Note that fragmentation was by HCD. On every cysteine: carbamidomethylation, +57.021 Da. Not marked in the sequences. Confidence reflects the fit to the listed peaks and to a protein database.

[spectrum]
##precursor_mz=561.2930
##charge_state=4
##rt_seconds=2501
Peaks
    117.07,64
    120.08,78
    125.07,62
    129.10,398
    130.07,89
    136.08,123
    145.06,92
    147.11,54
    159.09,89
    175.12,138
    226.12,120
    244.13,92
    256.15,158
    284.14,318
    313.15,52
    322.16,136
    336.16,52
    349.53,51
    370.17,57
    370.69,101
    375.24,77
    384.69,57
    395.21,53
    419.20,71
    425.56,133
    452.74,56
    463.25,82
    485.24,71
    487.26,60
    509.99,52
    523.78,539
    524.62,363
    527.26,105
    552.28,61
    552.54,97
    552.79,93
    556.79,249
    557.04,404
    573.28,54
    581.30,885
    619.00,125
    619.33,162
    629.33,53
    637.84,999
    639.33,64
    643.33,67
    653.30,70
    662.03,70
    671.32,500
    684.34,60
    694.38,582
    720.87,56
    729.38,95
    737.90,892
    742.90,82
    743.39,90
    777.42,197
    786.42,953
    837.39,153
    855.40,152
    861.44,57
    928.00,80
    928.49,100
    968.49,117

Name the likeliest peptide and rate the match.
GSDKPWPSLLDKEREESLR
Chance of being right: 0.99

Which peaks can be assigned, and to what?
175.12 (y1); 375.24 (y3); 395.21 (y6^2); 523.78 (y8^2); 349.53 (y8^3); 581.30 (y9^2); 637.84 (y10^2); 425.56 (y10^3); 694.38 (y11^2); 463.25 (y11^3); 737.90 (y12^2); 786.42 (y13^2); 524.62 (y13^3); 928.00 (y15^2); 619.00 (y15^3); 145.06 (b2); 485.24 (b5); 671.32 (b6); 336.16 (b6^2); 384.69 (b7^2); 855.40 (b8); 968.49 (b9); 244.13 (y4-NH3^2); 629.33 (y10-NH3^2); 729.38 (y12-NH3^2); 777.42 (y13-H2O^2); 370.17 (b4-H2O); 653.30 (b6-H2O); 837.39 (b8-H2O); 419.20 (b8-H2O^2); 861.44 (b15-NH3^2); 117.07 (a2); 643.33 (a6); 556.79 (prec-H2O^4); 557.04 (prec-NH3^4); 256.15 (int(PW-CO)); 284.14 (int(PW)); 527.26 (int(DKPW)); 159.09 (imm. W); 619.33 (y15^3+i); 928.49 (y15^2+i)

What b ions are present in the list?
b2, b5, b6, b7, b8 and b9.

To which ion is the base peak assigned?
The ion y10^2 gives the peak at m/z 637.84; it corresponds to the last 10 residues (LDKEREESLR), charge 2+.

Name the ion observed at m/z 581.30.
The signal at m/z 581.30 is annotated y9^2: the last 9 residues (DKEREESLR), charge 2+.